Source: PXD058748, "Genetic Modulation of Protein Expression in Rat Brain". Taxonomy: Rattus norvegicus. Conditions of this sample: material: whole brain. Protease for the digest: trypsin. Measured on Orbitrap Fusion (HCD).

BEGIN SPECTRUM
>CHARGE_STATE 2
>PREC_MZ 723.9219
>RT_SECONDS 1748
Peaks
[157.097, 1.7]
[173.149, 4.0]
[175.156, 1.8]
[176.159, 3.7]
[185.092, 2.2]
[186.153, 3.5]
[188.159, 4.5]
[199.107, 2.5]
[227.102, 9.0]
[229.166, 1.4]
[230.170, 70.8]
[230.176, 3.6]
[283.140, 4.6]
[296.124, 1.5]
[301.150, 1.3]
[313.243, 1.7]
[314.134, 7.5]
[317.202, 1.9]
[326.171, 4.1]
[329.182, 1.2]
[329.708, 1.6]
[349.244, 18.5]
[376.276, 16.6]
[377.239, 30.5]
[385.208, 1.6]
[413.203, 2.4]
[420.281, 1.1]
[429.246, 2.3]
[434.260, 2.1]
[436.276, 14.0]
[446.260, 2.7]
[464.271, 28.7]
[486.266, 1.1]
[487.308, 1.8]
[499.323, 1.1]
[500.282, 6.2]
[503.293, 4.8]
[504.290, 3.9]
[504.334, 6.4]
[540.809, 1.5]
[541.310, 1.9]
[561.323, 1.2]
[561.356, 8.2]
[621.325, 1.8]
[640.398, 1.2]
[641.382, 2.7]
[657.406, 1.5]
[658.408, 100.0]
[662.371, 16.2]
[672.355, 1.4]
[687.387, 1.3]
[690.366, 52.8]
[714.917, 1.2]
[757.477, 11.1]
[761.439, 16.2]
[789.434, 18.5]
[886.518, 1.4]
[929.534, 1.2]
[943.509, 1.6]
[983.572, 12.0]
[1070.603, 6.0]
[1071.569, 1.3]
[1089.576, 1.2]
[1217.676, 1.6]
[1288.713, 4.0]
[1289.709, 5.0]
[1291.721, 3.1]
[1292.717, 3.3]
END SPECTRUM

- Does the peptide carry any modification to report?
  Yes. Present: a TMT 6/10/11-plex tag on the N-terminus and a TMT 6/10/11-plex tag on K9.

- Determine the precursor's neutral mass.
  It is 1445.829 Da, since (m/z − 1.00728) × 2 gives that value.

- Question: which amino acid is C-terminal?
  Lysine (K)

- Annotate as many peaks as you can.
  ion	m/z
y1	376.276
y2	504.334
y3	561.356
y4	658.408
y4++	329.708
y5	757.477
y6	886.518
y7	983.572
y8	1070.603
b1	377.239
b2	464.271
b3	561.323
b4	690.366
b5	789.434
b7	943.509
b8	1071.569
y2-NH3	487.308
y4-H2O	640.398
y4-NH3	641.382
b2-H2O	446.260
b4-H2O	672.355
a1	349.244
a2	436.276
a4	662.371
a5	761.439
precursor-H2O++	714.917
internal SP-CO	157.097
internal SP	185.092
internal PE-CO	199.107
internal PE	227.102
internal PGQ	283.140
internal SPE-H2O	296.124
internal SPE	314.134
internal PEV	326.171
internal SPEV	413.203
whole tag	230.170

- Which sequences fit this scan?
    (tmt)-FSPEVPGQK(tmt), firm

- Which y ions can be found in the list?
  y1, y2, y3, y4, y5, y6, y7 and y8.